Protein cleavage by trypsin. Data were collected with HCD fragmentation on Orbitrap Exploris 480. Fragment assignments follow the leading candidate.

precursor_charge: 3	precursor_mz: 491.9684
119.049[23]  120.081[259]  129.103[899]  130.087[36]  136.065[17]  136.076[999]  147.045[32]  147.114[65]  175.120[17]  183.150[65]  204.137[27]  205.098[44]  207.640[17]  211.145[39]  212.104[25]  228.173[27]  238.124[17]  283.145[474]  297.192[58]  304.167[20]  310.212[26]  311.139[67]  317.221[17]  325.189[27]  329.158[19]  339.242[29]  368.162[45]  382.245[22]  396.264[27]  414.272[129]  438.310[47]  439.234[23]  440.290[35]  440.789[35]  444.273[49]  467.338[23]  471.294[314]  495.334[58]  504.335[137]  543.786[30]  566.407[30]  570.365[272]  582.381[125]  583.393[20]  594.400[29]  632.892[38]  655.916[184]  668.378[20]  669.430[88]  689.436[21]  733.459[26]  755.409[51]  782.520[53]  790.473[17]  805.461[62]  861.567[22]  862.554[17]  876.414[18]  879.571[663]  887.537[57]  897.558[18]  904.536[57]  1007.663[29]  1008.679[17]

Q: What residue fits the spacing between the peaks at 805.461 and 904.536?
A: The match is valine (V): gap 99.075, residue mass 99.068.

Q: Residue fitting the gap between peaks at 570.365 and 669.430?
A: The step is 99.065; valine (V) has residue mass 99.068 and matches it.

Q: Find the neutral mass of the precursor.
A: Subtract 1.00728 from the m/z and multiply the result by 3: 1472.883 Da.

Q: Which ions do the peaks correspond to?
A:
147.11 → y1
317.22 → y3
414.27 → y4
207.64 → y4 2+
471.29 → y5
570.37 → y6
669.43 → y7
782.52 → y8
879.57 → y9
440.29 → y9 2+
1007.66 → y10
504.34 → y10 2+
582.38 → y12 2+
655.92 → y13 2+
311.14 → b2
368.16 → b3
805.46 → b7
904.54 → b8
129.10 → y1-H2O
130.09 → y1-NH3
396.26 → y4-H2O
862.55 → y9-NH3
283.15 → a2
183.15 → internal PL-CO
205.10 → internal FG
211.15 → internal PL
212.10 → internal GPG
228.17 → internal VK
304.17 → internal FGV
310.21 → internal PLV
325.19 → internal GPGI
339.24 → internal KPL
382.25 → internal GVKP
438.31 → internal VKPL
120.08 → imm(F)
136.08 → imm(Y)
440.79 → y9 2+ M+1

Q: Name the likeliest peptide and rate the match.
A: {"YFGVKPLVVGPGIK": "99%"}

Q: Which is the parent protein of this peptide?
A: Type III pantothenate kinase (coaX, A0A1M6JX74, Desulfofundulus thermosubterraneus), residues 80 to 93.

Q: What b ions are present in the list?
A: b2, b3, b7 and b8.

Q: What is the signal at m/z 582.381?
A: That's y12 2+ at m/z 582.381, in other words the last 12 residues (GVKPLVVGPGIK), charge 2+.

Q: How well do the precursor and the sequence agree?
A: Error +5.3 ppm vs. calculated m/z 491.9658.